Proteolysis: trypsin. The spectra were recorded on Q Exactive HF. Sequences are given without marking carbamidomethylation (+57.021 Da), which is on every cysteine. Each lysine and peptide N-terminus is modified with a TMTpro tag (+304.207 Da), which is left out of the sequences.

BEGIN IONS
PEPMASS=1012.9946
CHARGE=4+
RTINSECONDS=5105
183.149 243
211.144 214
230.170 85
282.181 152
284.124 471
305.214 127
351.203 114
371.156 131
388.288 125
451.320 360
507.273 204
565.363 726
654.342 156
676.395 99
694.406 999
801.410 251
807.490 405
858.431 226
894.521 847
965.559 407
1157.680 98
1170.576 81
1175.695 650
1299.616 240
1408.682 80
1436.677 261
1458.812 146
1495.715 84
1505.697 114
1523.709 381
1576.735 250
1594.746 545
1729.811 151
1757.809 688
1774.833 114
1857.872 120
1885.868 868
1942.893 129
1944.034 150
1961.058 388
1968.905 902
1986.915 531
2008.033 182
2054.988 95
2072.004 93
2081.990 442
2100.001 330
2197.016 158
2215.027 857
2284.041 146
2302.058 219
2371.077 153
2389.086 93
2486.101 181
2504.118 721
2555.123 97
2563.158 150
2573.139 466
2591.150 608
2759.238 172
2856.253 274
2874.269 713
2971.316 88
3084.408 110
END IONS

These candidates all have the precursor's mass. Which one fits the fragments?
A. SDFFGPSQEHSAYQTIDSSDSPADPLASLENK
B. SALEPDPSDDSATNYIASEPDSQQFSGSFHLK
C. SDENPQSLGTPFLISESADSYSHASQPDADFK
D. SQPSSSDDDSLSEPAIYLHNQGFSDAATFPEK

The answer is A, SDFFGPSQEHSAYQTIDSSDSPADPLASLENK. Looking at matched b and y ions, we get 30 for A, 1 for B, 3 for C and 4 for D.

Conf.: 99%
Fragment matches:
y3+ 694.406
b15-H2O+ 1968.905
b14+ 1885.868
b17+ 2215.027
y5+ 894.521
y2+ 565.363
b20+ 2504.118
b24+ 2874.269
b13+ 1757.809
y8+ 1175.695
b21+ 2591.150
b12+ 1594.746
b15+ 1986.915
PAD internal 284.124
b21-H2O+ 2573.139
b16-H2O+ 2081.990
y6+ 965.559
y4+ 807.490
b11+ 1523.709
y1+ 451.320
b16+ 2100.001
b24-H2O+ 2856.253
b10+ 1436.677
b4+ 801.410
b12-H2O+ 1576.735
PL-CO internal 183.149
b9+ 1299.616
b5+ 858.431
b18+ 2302.058
PL internal 211.144
b2+ 507.273
b20-H2O+ 2486.101
b23+ 2759.238
b17-H2O+ 2197.016
b3+ 654.342
b19-H2O+ 2371.077
PLA internal 282.181
a13+ 1729.811
a21+ 2563.158
y11+ 1458.812
b18-H2O+ 2284.041
DSPA internal 371.156
whole tag 305.214
a14+ 1857.872
b11-H2O+ 1505.697
b26+ 3084.408
y3-H2O+ 676.395
y8-H2O+ 1157.680
b19+ 2389.086
a16+ 2072.004
b25+ 2971.316
y25-NH3++ 1495.715
b8+ 1170.576
a10+ 1408.682